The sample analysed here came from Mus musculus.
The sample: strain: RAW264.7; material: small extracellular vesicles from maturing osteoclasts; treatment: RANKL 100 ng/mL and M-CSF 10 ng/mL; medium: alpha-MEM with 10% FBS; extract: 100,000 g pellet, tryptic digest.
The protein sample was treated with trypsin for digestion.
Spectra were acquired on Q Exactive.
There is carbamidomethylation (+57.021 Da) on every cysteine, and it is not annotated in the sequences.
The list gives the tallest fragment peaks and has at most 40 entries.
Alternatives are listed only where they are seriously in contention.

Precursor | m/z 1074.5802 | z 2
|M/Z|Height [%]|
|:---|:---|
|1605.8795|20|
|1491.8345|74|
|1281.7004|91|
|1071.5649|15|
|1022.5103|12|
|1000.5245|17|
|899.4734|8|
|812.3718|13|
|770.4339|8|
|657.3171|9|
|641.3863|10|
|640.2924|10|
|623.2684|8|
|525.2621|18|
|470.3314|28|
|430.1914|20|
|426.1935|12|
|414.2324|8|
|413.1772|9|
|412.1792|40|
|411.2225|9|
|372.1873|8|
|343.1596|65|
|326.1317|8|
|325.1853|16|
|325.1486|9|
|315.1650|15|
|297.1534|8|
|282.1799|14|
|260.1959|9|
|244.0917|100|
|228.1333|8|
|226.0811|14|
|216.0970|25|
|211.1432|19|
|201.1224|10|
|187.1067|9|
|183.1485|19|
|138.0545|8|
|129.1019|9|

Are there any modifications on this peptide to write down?
No.

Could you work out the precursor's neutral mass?
First m/z − 1.00728, then × 2: 2147.146 Da.

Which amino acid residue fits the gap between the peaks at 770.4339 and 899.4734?
With a residue mass of 129.0426, glutamate (E) matches the gap of 129.0395.

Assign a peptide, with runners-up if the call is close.
NEVSLNPLPLATEEGNPLLK
Confidence: secure, 99%
Other possibilities: nothing close

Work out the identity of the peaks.
260.1959: y2 | 470.3314: y4 | 770.4339: y7 | 899.4734: y8 | 1000.5245: y9 | 1071.5649: y10 | 1281.7004: y12 | 1491.8345: y14 | 1605.8795: y15 | 244.0917: b2 | 343.1596: b3 | 430.1914: b4 | 657.3171: b6 | 129.1019: y1-H2O | 226.0811: b2-H2O | 325.1486: b3-H2O | 326.1317: b3-NH3 | 412.1792: b4-H2O | 525.2621: b5-H2O | 640.2924: b6-NH3 | 216.0970: a2 | 315.1650: a3 | 183.1485: int PL-CO | 187.1067: int VS | 201.1224: int SL | 211.1432: int PL | 228.1333: int LN | 282.1799: int PLA | 325.1853: int LNP | 414.2324: int VSLN